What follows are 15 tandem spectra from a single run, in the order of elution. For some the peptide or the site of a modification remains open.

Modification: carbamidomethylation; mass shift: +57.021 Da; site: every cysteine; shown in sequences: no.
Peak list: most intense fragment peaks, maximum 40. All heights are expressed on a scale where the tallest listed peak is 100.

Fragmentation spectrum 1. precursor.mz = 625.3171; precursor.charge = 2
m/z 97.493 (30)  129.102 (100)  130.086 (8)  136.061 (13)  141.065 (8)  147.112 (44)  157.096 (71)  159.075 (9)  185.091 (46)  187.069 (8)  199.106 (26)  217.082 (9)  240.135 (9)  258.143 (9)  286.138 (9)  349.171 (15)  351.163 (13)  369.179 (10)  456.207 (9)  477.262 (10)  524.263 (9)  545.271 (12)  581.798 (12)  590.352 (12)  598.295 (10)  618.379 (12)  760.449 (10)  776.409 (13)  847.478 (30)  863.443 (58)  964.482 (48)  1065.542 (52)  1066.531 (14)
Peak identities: y1 (147.112), y3 (349.171), y4 (477.262), y5 (590.352), y7 (776.409), y8 (863.443), y9 (964.482), y10 (1065.542), y11++ (581.798), b2 (185.091), b3 (286.138), y1-H2O (129.102), y1-NH3 (130.086), y10-H2O++ (524.263), b4-H2O (369.179), b5-H2O (456.207), a2 (157.096), a3 (258.143), internal SA-H2O (141.065), internal SA (159.075), internal AD (187.069), internal PT (199.106)
Peptide candidates:
  SPTTSADLKSDK - very high, 99%

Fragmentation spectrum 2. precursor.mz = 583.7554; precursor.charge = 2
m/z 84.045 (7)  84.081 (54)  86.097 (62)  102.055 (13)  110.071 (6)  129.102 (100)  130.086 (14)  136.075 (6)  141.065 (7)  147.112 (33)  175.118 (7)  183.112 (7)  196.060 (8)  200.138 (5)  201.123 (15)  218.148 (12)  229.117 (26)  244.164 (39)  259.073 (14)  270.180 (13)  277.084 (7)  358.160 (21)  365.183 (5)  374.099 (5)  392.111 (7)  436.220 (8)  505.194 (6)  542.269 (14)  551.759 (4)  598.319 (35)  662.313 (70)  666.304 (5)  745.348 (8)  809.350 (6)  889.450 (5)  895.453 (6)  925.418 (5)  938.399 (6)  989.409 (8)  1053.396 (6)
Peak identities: y1 (147.112), y3 (365.183), y4 (436.220), y6 (662.313), y7 (809.350), y8 (938.399), b2 (229.117), b3 (358.160), b4 (505.194), y1-H2O (129.102), y1-NH3 (130.086), y6-CH4SO (598.319), y7-CH4SO (745.348), a2 (201.123), prec-CH4SO++ (551.759), internal DEM(ox)-H2O (374.099), internal DEM(ox) (392.111), E-H2O immonium (84.045), K-NH3 immonium (84.081), L/I immonium (86.097), E immonium (102.055)
Peptide candidates:
  IDEM(ox)PEAAM(ox)K - high, 95%

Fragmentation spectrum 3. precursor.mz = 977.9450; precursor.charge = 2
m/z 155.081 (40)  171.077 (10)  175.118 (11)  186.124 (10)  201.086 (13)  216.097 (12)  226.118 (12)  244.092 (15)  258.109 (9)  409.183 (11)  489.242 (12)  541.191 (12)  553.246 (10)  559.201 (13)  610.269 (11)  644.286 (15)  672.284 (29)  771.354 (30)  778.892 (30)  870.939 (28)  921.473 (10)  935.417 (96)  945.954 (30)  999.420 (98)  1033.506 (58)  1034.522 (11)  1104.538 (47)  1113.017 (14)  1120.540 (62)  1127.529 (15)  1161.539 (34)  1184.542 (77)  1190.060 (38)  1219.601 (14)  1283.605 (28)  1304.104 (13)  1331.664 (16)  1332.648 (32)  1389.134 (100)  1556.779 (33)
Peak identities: y1 (175.118), y3 (409.183), y8 (999.420), y9 (1127.529), y10 (1184.542), y11 (1283.605), b3 (244.092), b6 (559.201), b7 (672.284), b8 (771.354), y8-CH4SO (935.417), y10-CH4SO (1120.540), y11-CH4SO (1219.601), b6-H2O (541.191), a3 (216.097), a7 (644.286), internal GEA (258.109)
Peptide candidates:
  GGEAEDLVGKPYSQDM(ox)SR - high, 90%

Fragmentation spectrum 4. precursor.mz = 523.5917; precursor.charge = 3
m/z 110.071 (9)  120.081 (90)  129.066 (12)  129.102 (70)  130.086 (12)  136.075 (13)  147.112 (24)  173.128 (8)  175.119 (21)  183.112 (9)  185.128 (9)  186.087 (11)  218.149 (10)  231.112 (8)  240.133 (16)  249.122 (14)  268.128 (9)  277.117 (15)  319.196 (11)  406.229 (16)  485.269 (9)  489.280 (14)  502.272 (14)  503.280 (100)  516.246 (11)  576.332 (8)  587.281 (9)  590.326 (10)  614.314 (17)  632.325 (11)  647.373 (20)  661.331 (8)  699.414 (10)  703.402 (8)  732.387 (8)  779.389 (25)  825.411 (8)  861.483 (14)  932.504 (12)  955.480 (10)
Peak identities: y1 (147.112), y2 (218.149), y3 (319.196), y4 (406.229), y5 (503.280), y6 (632.325), y7 (779.389), y1-H2O (129.102), y1-NH3 (130.086), y5-H2O (485.269), y6-H2O (614.314), b2-H2O (240.133), b4-H2O (516.246), b5-H2O (587.281), internal AG (129.066), internal GQ (186.087), internal FE-CO (249.122), internal FE (277.117), F immonium (120.081)
Peptide candidates:
  EKFEAGQFEPSTAK - very high, 99%

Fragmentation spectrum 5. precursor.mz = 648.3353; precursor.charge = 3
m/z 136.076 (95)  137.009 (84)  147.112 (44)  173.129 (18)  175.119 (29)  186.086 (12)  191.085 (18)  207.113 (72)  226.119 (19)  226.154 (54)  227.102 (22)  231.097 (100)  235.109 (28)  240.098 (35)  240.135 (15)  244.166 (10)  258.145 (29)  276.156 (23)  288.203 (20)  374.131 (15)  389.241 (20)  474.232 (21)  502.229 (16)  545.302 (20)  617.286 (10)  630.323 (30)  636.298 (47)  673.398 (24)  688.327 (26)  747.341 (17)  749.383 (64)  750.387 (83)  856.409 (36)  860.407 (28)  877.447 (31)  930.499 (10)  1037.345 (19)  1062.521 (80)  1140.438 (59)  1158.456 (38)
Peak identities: y1 (175.119), y2 (288.203), y4 (545.302), y5 (673.398), y7 (930.499), y12++ (750.387), a2 (191.085)
Peptide candidates:
  MSPKPELTEEQKQEIR - high, 90%

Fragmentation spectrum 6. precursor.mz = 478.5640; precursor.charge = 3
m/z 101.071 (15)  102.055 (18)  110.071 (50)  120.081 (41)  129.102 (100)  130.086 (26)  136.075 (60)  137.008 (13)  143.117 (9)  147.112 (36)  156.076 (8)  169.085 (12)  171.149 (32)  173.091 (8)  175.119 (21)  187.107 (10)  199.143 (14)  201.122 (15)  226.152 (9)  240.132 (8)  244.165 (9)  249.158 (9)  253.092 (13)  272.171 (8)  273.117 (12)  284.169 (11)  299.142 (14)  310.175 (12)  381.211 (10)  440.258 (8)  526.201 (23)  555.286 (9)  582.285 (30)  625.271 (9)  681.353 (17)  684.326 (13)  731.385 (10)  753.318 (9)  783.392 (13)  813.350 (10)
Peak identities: y1 (147.112), y2 (310.175), y3 (381.211), y5 (582.285), y6 (681.353), b4 (526.201), b5 (625.271), y1-H2O (129.102), y1-NH3 (130.086), internal SNA (273.117), Q immonium (101.071), H immonium (110.071), Y immonium (136.075)
Peptide candidates:
  SWHDVQVSNAYK - very high, 99%

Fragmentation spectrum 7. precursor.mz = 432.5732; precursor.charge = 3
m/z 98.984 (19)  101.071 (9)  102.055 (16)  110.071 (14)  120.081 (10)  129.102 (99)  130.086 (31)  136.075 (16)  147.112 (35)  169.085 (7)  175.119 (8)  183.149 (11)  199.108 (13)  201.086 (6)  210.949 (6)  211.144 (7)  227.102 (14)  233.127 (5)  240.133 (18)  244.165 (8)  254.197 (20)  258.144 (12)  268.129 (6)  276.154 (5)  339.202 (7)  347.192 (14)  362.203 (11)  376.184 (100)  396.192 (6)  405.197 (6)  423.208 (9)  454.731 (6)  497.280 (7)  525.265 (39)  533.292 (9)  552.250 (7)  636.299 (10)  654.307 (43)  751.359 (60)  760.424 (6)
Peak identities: y1 (147.112), y4++ (244.165), b3 (423.208), b4 (552.250), b6++ (405.197), b7++ (454.731), y1-H2O (129.102), y1-NH3 (130.086), y2-NH3 (258.144), b6-H2O++ (396.192), Q immonium (101.071), E immonium (102.055), H immonium (110.071)
Peptide candidates:
  REHEKEVLQK - very high, 99%

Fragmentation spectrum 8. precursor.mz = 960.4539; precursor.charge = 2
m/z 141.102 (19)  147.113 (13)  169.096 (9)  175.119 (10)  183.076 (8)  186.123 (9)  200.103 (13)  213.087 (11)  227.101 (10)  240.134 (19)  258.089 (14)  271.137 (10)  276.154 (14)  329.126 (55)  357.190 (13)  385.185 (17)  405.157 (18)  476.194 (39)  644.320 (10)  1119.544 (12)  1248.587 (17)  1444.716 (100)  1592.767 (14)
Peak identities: y1 (147.113), y2 (276.154), y9 (1119.544), y10 (1248.587), y12 (1444.716), b2 (169.096), b3 (329.126), b4 (476.194), a2 (141.102), internal PC (258.089), internal PCF (405.157)
Peptide candidates:
  APCFPVESKEEEQIEK - high, 90%

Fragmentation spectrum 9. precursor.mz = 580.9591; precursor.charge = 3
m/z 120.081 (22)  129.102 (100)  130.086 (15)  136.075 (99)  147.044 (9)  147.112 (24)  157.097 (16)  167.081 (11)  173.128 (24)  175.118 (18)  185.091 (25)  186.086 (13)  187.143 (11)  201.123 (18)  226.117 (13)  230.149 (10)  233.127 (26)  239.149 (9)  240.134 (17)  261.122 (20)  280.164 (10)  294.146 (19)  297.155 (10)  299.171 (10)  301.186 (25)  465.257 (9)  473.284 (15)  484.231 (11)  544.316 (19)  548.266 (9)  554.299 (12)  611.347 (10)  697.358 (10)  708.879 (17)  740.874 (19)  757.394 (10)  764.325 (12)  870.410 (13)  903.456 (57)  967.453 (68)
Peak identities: y1 (147.112), y2 (294.146), y4 (554.299), y9 (967.453), y9++ (484.231), y13++ (697.358), y14++ (740.874), b2 (261.122), y1-H2O (129.102), y1-NH3 (130.086), y2-CH4SO (230.149), y9-CH4SO (903.456), y14-CH4SO++ (708.879), a2 (233.127), internal PS-CO (157.097), internal PS-H2O (167.081), internal SL-CO (173.128), internal PS (185.091), internal GQ (186.086), internal SL (201.123), internal LGQ (299.171), internal PSLGQK (611.347), F immonium (120.081), Y immonium (136.075)
Peptide candidates:
  YPSLGQKPGGSDFLM(ox)K - high, 90%

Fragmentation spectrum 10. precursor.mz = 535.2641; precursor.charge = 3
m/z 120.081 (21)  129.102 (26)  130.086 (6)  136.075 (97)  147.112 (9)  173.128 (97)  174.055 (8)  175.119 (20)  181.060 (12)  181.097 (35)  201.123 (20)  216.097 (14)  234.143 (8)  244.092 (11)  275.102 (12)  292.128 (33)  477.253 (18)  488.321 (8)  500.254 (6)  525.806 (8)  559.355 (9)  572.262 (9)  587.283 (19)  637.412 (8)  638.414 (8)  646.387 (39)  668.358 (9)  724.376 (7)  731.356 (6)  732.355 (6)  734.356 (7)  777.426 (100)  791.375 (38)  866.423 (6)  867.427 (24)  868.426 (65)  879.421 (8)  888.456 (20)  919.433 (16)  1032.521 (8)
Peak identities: y1 (175.119), y4 (500.254), y5 (587.283), y6 (734.356), y7 (791.375), y8 (919.433), y9 (1032.521), b2 (216.097), b5 (572.262), F immonium (120.081)
Peptide candidates:
  SQENILQGFSTSHR - very high, 99%

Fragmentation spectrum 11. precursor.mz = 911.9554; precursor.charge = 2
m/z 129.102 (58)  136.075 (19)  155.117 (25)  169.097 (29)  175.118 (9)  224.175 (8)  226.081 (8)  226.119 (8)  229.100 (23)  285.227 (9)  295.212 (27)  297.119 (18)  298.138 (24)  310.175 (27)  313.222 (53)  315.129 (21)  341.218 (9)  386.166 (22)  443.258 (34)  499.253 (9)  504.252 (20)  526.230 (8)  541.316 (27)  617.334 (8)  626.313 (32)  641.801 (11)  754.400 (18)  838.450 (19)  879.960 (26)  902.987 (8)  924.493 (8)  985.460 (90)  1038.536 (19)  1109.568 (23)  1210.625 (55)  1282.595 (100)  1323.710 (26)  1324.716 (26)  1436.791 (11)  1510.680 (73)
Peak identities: y2 (310.175), y5 (626.313), y8 (985.460), y11 (1282.595), y11++ (641.801), y13 (1510.680), b3 (313.222), b5 (541.316), b8 (838.450), y1-H2O (129.102), b2-H2O (224.175), b3-H2O (295.212), a3 (285.227), internal AP (169.097), internal PM (229.100), internal PAE (298.138), internal PMPAE (526.230), Y immonium (136.075)
Peptide candidates:
  KLAPMPAEPFDNTTYK - high, 90%

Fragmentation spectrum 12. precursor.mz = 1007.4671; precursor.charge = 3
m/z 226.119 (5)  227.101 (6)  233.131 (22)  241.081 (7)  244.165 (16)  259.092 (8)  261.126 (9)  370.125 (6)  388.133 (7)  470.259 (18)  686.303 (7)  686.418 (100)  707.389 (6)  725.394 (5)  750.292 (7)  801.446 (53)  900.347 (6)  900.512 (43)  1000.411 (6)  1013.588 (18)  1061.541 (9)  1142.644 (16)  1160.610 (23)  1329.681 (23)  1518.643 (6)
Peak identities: y6 (686.418), y7 (801.446), y8 (900.512), y9 (1013.588), y10 (1142.644), b2 (261.126), b7 (750.292), a2 (233.131), internal PE (227.101), internal EE-H2O (241.081), internal EE (259.092), internal EEE-H2O (370.125), internal EEE (388.133)
Peptide candidates:
  M(ox)LTESGDPEKEEEEEEELVDPLTTVR - high, 90%

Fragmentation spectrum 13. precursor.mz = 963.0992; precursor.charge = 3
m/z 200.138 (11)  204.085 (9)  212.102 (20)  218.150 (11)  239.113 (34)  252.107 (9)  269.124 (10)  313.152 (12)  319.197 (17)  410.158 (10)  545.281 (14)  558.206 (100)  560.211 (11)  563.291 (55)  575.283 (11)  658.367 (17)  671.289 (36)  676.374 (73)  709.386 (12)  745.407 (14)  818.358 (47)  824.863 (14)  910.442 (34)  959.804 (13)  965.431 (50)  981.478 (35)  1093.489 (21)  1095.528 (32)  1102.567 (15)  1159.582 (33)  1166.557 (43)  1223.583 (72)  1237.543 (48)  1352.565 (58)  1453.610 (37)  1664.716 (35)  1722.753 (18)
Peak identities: y2 (218.150), y3 (319.197), y11 (1352.565), y12 (1453.610), y14 (1664.716), b2 (239.113), b6 (563.291), b7 (676.374), b9 (910.442), b10 (981.478), b11 (1095.528), b12 (1166.557), b13 (1223.583), y2-H2O (200.138), y5-NH3 (575.283), b6-H2O (545.281), b7-H2O (658.367), b12-CH4SO (1102.567), b13-CH4SO (1159.582), internal PN (212.102), internal GPN (269.124), internal PNT (313.152)
Peptide candidates:
  HTGPGILSM(ox)ANAGPNTNGS(ph)QFFICTAK - high, 85%
  anything else - very low, 15%

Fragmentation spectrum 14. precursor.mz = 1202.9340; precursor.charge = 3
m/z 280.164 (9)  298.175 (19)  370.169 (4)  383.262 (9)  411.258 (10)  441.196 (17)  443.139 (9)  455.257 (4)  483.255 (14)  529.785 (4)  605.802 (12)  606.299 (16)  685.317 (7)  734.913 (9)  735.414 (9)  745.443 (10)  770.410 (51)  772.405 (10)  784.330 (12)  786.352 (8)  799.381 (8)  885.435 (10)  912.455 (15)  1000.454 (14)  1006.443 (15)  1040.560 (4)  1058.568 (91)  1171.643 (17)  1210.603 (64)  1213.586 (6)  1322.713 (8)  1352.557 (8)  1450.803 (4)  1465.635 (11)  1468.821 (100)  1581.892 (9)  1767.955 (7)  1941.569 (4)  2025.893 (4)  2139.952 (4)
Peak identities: y6 (745.443), y9 (1058.568), y9++ (529.785), y10 (1171.643), y13 (1468.821), y13++ (734.913), y14 (1581.892), y16 (1767.955), b4 (370.169), b5 (483.255), b7 (685.317), b8 (786.352), b10 (1006.443), b14 (1352.557), b15 (1465.635), b21 (2025.893), y9-H2O (1040.560), y13-H2O (1450.803), a5 (455.257), internal IPS-H2O (280.164), internal IPS (298.175), internal IPSL (411.258), y13++ iso1 (735.414)
Peptide candidates:
  SPQGLSDTGYSSDGISSSLGEIPSLIPTDEKDILK - high, 90%

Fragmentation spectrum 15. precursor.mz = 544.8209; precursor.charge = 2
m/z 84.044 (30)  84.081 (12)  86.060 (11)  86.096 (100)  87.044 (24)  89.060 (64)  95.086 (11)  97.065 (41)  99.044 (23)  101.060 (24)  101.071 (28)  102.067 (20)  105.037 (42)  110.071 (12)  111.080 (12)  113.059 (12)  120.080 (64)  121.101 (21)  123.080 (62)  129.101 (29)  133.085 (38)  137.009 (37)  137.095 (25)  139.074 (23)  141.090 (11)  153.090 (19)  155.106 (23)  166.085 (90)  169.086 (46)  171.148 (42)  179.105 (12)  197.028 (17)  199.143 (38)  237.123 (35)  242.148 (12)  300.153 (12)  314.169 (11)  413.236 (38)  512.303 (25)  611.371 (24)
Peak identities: none
Peptide candidates: no reliable match

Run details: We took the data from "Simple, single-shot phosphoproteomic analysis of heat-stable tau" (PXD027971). Species in the dataset: Macaca mulatta and Rattus norvegicus. The sample: material: dorsolateral prefrontal cortex; time: 15.5 years of age; age group: young; extract: heat-stable fraction, total lysate (unenriched). Proteins were digested with trypsin. Instrument = Q Exactive.